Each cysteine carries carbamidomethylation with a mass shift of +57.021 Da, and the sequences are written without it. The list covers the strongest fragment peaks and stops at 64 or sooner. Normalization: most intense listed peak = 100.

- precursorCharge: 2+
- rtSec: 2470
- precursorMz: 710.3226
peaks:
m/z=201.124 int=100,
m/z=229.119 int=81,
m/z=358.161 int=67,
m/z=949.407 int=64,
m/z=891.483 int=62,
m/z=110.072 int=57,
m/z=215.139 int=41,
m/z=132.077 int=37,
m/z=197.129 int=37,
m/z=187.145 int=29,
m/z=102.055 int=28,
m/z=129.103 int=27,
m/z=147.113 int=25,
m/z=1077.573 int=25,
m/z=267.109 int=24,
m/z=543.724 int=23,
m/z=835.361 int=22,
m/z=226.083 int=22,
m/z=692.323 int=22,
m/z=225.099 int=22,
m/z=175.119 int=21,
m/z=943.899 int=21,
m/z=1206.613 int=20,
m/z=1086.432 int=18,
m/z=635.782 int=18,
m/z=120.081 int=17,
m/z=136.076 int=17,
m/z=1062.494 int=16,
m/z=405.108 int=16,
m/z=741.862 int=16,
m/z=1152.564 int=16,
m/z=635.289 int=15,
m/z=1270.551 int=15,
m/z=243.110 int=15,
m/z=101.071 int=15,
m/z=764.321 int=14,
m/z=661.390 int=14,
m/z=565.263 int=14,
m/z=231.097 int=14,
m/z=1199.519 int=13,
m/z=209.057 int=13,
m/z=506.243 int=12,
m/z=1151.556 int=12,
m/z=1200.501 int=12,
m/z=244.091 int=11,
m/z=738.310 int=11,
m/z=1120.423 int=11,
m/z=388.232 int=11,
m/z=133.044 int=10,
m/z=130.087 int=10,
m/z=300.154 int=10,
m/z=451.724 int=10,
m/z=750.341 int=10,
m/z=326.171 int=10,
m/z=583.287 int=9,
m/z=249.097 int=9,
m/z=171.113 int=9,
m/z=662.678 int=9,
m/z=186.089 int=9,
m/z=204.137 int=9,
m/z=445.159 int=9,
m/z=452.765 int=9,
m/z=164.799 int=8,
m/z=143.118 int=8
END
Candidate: DLEINAEEETEK
Match confidence: 0.90
Alternative assignments: none
Modifications: none | Chemical formula: C58H94N14O27 | Calculated mass: 1418.6413 Da | Mass error: -7.5 ppm | Explained intensity: 35% | Cleavages seen: 8 of 11 | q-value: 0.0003 | From protein: Brain-specific ankyrin-G (ANK3, Q9WUD7) | Residues: 13-24 | Taxon: Mus musculus
Peak annotations:
147.113	y1
506.243	y4
635.289	y5
764.321	y6
835.361	y7
949.407	y8
1062.494	y9
229.119	b2
358.161	b3
129.103	y1-H2O
130.087	y1-NH3
201.124	a2
102.055	imm(E)
Looks chimeric with: ITESVTETAQTIK (2+), giving b2 215.139, y6 661.390, y8 891.483, y10 1077.573, y11 1206.613

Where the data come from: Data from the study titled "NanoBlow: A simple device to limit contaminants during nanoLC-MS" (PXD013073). The analysed material came from Mus musculus. Sample conditions: material: brain tryptic digest; dose: 100 ng peptide injected. Enzyme: trypsin. Spectra were recorded on Q Exactive using HCD fragmentation.